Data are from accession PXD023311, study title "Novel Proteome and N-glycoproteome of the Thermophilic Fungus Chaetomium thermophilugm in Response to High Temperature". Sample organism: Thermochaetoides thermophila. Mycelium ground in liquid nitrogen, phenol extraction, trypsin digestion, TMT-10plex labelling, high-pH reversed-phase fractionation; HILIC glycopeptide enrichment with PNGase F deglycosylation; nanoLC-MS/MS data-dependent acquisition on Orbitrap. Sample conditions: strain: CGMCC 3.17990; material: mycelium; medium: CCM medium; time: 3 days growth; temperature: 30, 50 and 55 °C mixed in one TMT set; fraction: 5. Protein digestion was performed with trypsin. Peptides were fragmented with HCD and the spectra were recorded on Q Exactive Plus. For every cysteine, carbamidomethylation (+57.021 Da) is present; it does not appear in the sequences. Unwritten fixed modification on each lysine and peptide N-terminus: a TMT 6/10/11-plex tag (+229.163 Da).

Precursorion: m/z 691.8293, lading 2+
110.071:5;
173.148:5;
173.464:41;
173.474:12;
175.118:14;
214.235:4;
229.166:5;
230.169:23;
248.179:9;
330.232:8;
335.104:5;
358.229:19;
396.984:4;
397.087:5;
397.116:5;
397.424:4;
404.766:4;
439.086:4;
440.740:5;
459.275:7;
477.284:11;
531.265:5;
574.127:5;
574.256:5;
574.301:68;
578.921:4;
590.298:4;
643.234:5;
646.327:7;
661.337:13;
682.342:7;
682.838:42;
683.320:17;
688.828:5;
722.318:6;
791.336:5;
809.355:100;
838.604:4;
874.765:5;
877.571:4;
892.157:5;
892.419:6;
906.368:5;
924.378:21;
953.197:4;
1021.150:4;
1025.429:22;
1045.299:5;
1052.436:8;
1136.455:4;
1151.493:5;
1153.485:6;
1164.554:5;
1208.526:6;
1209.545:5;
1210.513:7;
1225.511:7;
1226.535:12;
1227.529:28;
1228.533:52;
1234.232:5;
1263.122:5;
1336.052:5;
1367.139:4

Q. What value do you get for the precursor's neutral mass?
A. Result 1381.644 Da; calc: (m/z − 1.00728) × 2.

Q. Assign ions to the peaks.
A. 175.118 (y1); 722.318 (y7); 809.355 (y8); 924.378 (y9); 1025.429 (y10); 358.229 (b1); 459.275 (b2); 574.301 (b3); 661.337 (b4); 892.419 (b7); 1052.436 (b8); 1208.526 (b10); 791.336 (y8-H2O); 906.368 (y9-H2O); 330.232 (a1); 683.320 (p-NH3²⁺); 335.104 (int. SSC); 230.169 (intact tag)

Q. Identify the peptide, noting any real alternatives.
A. QTN(deam)SGSSCVGR
How sure: 99%

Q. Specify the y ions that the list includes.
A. y1, y7, y8, y9 and y10.

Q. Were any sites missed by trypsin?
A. Missed sites: 0.

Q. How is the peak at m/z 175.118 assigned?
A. What appears at m/z 175.118 is y1, namely the last residue (R), charge 1+.